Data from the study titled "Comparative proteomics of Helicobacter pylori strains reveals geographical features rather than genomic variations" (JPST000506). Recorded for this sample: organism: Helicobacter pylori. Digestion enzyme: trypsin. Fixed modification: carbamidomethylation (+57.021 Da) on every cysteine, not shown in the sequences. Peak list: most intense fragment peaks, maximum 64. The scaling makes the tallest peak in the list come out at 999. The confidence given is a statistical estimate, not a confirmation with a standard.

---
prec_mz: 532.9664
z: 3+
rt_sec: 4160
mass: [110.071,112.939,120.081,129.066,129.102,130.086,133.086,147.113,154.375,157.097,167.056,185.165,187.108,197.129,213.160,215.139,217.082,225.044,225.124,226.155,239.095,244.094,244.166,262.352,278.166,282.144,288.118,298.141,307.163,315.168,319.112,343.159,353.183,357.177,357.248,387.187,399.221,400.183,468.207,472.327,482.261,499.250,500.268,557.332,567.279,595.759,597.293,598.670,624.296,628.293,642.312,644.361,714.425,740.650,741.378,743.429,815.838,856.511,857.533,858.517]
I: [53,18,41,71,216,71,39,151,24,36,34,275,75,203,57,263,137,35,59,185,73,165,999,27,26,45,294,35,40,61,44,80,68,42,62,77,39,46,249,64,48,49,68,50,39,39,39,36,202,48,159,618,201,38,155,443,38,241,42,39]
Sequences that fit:
  EIGADVGVIVSEALPK: very high
Molecular formula: C71H121N17O24
Mass error: +0.2 ppm
Bonds covered: 8 of 15
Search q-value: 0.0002
Marked peaks:
- y1 +K, 147.113
- y2 +P, 244.166
- y3 +L, 357.248
- y5 +EA, 557.332
- y6 +S, 644.361
- y7 +V, 743.429
- y8 +I, 856.511
- b7, 642.312
- b8 +V, 741.378
- y1-H2O, 129.102
- y1-NH3, 130.086
- y2-H2O, 226.155
- b2-H2O, 225.124
- b3-H2O, 282.144
- b4-H2O, 353.183
- b5-H2O, 468.207
- b6-H2O, 567.279
- b7-H2O, 624.296
- a2, 215.139
- int GA, 129.066
- int VG, 157.097
- int VI-CO, 185.165
- int VS, 187.108
- int VI, 213.160
- int SE, 217.082
- int GAD, 244.094
- int SEA, 288.118
- int GADV, 343.159
- int IGAD, 357.177
- int VSEA, 387.187